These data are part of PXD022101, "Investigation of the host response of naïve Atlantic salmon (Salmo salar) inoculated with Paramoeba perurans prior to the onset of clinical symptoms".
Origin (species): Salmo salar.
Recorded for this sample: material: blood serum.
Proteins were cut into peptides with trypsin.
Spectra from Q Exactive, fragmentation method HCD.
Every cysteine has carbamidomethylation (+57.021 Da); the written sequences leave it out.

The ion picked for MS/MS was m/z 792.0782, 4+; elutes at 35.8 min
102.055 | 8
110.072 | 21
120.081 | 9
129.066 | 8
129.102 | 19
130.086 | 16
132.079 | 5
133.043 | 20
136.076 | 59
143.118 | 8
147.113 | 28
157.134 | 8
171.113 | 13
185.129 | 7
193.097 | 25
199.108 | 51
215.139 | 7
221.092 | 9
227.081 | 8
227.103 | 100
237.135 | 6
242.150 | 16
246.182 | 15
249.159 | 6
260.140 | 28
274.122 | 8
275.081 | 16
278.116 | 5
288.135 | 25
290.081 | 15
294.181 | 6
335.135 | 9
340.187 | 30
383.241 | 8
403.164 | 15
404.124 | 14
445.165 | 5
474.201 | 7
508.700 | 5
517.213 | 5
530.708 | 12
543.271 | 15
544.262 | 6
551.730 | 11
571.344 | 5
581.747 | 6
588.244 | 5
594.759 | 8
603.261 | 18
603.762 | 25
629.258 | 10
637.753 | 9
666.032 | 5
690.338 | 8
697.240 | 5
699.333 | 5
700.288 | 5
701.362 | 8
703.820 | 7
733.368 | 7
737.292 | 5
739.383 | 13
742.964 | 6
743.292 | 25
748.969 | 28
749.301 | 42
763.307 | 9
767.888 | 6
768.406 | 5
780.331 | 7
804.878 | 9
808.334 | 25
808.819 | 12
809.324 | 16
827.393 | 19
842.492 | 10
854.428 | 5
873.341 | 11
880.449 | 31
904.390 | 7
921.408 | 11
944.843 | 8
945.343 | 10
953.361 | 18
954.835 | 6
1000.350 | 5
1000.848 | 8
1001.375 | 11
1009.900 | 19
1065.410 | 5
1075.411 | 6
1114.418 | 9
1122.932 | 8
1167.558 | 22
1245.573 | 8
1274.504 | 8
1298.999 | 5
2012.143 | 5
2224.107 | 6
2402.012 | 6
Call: GYNCEIAIPELCENNNGDCDHFCHVK (prob. 99%)
Mods: only the fixed ones; Elemental formula: C130H193N39O46S4; Calculated mass: 3164.2845 Da; Error: -0.2 ppm; Bond coverage: 17 of 25; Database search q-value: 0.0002; From protein: coagulation factor Xa (f10, A0A1S3MXE9); Taxon: Salmo salar; Measured neutral mass: 3164.284 Da; Residues whose order the peaks leave open: G1-Y2, C4-I6, P9-E10, G17-D18, C19-D20
Interpreted peaks:
136.08	immonium Y
749.30	y18+++ M+1
340.19	internal IPE
147.11	y1
748.97	y18+++
808.33	b7
743.29	y12-NH3++
193.10	a2
110.07	immonium H
133.04	immonium C(cam)
1009.90	y16++
129.10	y1-H2O
827.39	y6
953.36	y15++
809.32	y13++ M+1
130.09	y1-NH3
403.16	internal CEI
543.27	y4
246.18	y2
404.12	internal NCE
808.82	y13++
873.34	y14++
921.41	b8
1001.38	y16-NH3++
551.73	y8++
629.26	internal PELCE
945.34	y15-NH3++ M+1
637.75	y10++
120.08	immonium F
221.09	b2
335.14	b3
1114.42	y18-NH3++
383.24	y3
102.06	immonium E
1274.50	y10
1122.93	y18++
690.34	y5
944.84	y15-NH3++
780.33	a7
904.39	b8-NH3
474.20	internal CEIA
445.17	internal HFC
1065.41	y17-H2O++
737.29	b6